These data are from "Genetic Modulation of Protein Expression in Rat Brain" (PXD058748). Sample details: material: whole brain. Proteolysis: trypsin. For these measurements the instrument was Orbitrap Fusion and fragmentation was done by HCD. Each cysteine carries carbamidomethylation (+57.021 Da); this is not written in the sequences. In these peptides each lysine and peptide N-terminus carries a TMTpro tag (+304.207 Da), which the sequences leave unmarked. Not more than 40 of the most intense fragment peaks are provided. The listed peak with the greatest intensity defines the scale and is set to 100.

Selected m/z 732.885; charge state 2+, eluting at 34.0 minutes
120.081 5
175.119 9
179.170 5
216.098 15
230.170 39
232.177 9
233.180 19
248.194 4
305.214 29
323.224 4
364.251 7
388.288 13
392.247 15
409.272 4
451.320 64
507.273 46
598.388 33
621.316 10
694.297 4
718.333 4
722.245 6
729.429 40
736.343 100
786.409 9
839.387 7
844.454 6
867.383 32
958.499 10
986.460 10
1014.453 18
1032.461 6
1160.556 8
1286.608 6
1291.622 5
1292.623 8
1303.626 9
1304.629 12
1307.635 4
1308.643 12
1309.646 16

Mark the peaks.
m/z 451.320: y1
m/z 598.388: y2
m/z 729.429: y3
m/z 844.454: y4
m/z 958.499: y5
m/z 392.247: b1
m/z 507.273: b2
m/z 621.316: b3
m/z 736.343: b4
m/z 867.383: b5
m/z 1014.453: b6
m/z 718.333: b4-H2O
m/z 364.251: a1
m/z 839.387: a5
m/z 986.460: a6
m/z 120.081: F immonium
m/z 305.214: cleaved tag

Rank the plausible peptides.
SDNDMFK
Posterior probability: 99%